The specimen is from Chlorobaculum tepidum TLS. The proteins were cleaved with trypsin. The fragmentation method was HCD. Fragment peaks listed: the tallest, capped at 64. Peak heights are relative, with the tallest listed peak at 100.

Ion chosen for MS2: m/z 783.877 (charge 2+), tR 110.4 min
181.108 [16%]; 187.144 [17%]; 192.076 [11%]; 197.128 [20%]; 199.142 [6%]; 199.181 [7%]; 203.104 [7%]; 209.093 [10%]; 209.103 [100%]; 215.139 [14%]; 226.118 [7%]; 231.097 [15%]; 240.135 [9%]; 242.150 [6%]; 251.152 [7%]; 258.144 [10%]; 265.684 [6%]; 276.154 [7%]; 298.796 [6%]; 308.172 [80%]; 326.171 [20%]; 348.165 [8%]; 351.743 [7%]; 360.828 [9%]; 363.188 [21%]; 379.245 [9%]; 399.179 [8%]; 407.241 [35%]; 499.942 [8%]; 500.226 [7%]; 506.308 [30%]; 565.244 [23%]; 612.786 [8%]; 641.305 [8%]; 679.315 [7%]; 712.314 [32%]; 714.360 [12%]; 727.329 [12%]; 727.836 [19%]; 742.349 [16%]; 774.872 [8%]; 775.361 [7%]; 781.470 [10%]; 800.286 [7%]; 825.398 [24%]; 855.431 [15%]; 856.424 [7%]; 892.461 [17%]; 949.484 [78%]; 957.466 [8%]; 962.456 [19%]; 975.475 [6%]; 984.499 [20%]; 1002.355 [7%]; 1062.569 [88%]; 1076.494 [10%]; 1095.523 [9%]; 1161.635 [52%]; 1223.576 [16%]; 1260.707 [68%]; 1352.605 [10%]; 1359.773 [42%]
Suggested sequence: LTEFNHLFSDSEK
Match probability: 0.99
Other possibilities: -
Modifications: none | Cleavages seen: 10 of 12 | From protein: Transcription-repair-coupling factor (mfd, Q8KEN4) | Protein's organism: Chlorobaculum tepidum | Neutral mass: 1565.739 Da
Identified fragments: y6 (712.314), y7 (825.398), y5 (565.244), y3 (363.188), b8-18 (984.499), b3-18 (326.171), b2-18 (197.128), y8 (962.456), y12^2 M+1 (727.836), a2 (187.144), b6 (742.349), y10 (1223.576), b7 (855.431), b2 (215.139), y12^2 (727.329), a6 (714.360), y9 (1076.494), y2-18 (258.144), y11 (1352.605), internal FNH (399.179), precursor-18^2 (774.872), precursor-17^2 (775.361), y2 (276.154)
Probably co-isolated: AHVVVIGGGFGGATVAR, charge 2, m/z 784.44; its peaks: b2 (209.103), b3 (308.172), b4 (407.241), b5 (506.308), y10 (892.461), y11 (949.484), y12 (1062.569), y13 (1161.635), y14 (1260.707), y15 (1359.773)